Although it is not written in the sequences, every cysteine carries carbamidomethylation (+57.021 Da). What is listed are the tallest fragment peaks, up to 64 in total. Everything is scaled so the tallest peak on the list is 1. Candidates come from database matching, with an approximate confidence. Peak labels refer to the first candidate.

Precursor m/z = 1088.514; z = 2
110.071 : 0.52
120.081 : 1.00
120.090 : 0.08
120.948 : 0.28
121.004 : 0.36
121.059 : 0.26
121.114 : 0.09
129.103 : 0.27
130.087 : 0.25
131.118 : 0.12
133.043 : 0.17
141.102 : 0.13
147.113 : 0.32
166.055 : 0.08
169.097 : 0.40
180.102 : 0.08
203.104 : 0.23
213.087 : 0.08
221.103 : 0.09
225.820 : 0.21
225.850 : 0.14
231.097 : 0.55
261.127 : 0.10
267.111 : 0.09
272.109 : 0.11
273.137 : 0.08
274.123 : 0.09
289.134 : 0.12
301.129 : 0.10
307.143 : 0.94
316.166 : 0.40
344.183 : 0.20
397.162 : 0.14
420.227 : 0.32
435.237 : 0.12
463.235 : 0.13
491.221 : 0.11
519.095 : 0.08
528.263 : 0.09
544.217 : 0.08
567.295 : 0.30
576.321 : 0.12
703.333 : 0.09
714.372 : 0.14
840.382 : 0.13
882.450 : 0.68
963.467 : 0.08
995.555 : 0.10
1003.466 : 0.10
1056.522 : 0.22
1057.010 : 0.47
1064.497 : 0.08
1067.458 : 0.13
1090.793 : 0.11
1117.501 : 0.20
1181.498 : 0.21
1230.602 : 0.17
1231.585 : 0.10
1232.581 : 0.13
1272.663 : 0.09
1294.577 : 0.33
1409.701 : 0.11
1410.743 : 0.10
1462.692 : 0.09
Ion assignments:
110.071  immonium H
120.081  immonium F
129.103  y1-H2O
130.087  y1-NH3
133.043  immonium C(cam)
141.102  int PA-CO
147.113  y1
169.097  int PA
203.104  a2
213.087  b2-H2O
231.097  b2
261.127  int LM(ox)
267.111  int EH
273.137  int HY-CO
274.123  int LC
289.134  y2-H2O
301.129  int HY
307.143  y2
316.166  int PAF
344.183  b3
420.227  y3
463.235  int PAFF
491.221  b4
544.217  int EHYN
567.295  y4
576.321  int PAFFL
703.333  b6-CH4SO
714.372  y5
882.450  y7
995.555  y8
1056.522  precursor-CH4SO(2+)
1067.458  b8
1117.501  b9-CH4SO
1181.498  b9
1272.663  y10
1294.577  b10
1409.701  y11
1462.692  b12
Sequences that fit: {"TELM(ox)FEHYNIPAFFLCK": "confident, 99%"}
Modifications: oxidation on M4 | Molecular formula: C102H146N22O27S2 | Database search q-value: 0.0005 | Peptide ends: one end was not made by the enzyme

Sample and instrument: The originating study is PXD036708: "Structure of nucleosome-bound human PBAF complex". Sample: Homo sapiens. Sample conditions: strain: Expi293F; material: purified recombinant PBAF complex bound to acetylated nucleosome; treatment: DSS cross-linking with ADP-BeF3. The digest was prepared with trypsin. MS instrument: Q Exactive | fragmentation: HCD.